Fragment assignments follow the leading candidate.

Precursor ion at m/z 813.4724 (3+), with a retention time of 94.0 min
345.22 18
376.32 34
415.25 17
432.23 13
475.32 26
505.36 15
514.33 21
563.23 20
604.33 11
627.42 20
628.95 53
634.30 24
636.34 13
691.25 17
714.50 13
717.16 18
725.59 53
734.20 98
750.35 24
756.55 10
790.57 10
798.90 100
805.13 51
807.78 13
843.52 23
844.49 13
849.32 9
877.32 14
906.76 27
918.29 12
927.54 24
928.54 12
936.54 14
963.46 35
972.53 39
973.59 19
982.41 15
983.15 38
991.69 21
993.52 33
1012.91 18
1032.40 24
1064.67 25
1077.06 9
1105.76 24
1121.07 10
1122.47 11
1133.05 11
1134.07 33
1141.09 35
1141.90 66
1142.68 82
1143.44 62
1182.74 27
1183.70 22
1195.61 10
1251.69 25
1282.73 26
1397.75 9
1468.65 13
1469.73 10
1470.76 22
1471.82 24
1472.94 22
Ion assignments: 376.32 y1 +K[+229.1629]; 475.32 y2 +V; 604.33 y3 +Q[+0.9840]; 927.54 y6 +PLL; 1182.74 y9 +PGT; 734.20 y11²⁺ +QR; 798.90 y12²⁺ +E; 906.76 y14²⁺ +SE; 963.46 y15²⁺ +I; 1012.91 y16²⁺ +V; 1077.06 y17²⁺ +Q; 415.25 b2 +[+229.1629]-GQ; 514.33 b3 +V; 627.42 b4 +I; 714.50 b5 +S; 843.52 b6 +E; 972.53 b7 +E; 628.95 b9²⁺ +QR; 756.55 b12²⁺ +PGT; 805.13 b13²⁺ +P; 918.29 b15²⁺ +LL; 982.41 b16²⁺ +Q[+0.9840]; 1032.40 b17²⁺ +V; 807.78 prec-H2O³⁺; 844.49 b6 M+1; 928.54 y6 M+1; 973.59 b7 M+1; 1183.70 y9 M+1
Candidate peptides: {"[+229.1629]-GQVISEEQRPGTPLLQ[+0.9840]VK[+229.1629]": 0.99}
Modified residues: a TMT 6/10/11-plex tag on the N-terminus, deamidation on Q16 and a TMT 6/10/11-plex tag on K18 | Elemental formula: C102[13C]8H186N26[15N]2O33 | Explained intensity: 47% | Cleavages seen: 13 of 17 | Precursor neutral mass: 2437.395 Da | Residues the ladder does not order: Q8-R9, P10-T12

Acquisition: The sample originates from Paratrimastix pyriformis. For digestion, trypsin was used. Note that the data were acquired on Orbitrap Fusion with CID fragmentation. Fragment masses are of low resolution, good to about 0.5 m/z.